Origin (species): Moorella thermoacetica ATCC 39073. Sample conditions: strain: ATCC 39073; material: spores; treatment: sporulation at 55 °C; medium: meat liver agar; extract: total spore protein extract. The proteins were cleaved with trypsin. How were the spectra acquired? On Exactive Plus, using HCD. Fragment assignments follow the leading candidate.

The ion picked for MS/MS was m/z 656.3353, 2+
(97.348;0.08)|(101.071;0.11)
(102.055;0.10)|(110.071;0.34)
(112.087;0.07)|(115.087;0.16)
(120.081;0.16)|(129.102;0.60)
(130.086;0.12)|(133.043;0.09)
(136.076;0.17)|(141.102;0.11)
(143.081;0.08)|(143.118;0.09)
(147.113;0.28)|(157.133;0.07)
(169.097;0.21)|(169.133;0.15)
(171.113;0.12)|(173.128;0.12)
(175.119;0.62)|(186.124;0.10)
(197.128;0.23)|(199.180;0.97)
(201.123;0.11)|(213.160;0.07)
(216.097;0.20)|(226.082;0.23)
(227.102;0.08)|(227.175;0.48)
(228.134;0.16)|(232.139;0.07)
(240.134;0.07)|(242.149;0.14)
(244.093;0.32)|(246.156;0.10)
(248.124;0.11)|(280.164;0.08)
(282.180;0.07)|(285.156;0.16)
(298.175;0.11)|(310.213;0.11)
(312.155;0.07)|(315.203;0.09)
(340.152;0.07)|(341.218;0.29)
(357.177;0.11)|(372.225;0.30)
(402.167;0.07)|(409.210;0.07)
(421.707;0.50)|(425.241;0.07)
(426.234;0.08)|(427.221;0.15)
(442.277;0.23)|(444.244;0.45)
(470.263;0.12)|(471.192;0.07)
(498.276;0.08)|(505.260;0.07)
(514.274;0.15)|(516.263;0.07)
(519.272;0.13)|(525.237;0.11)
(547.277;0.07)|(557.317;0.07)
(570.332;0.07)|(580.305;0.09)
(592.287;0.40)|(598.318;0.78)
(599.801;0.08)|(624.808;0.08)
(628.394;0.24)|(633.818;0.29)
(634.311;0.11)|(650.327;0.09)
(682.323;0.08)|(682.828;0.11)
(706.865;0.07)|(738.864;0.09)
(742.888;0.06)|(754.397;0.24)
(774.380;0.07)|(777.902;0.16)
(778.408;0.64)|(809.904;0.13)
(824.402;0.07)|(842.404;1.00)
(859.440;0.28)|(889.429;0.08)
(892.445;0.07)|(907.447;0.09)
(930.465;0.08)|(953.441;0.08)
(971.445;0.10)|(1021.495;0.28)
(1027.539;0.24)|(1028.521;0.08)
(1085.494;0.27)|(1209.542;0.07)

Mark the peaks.
842.40 = y(8), 199.18 = a(2), 598.32 = y(6), 778.41 = y(8)-CH4SO, 129.10 = y(1)-H2O, 421.71 = y(8)^2, 227.18 = b(2), 372.23 = y(4), 341.22 = b(3), 147.11 = y(1), 1021.50 = y(10)-CH4SO, 1085.49 = y(10), 470.26 = b(4), 130.09 = y(1)-NH3, 298.18 = y(3)-NH3, 357.18 = LNE internal, 201.12 = y(2)-NH3, 102.06 = imm E, 971.45 = y(9), 315.20 = y(3), 580.31 = y(6)-H2O, 907.45 = y(9)-CH4SO, 953.44 = y(9)-H2O, 824.40 = y(8)-H2O, 471.19 = EPM(ox)P internal

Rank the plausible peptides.
LLNEPM(ox)PEGPAK
Match confidence: almost certain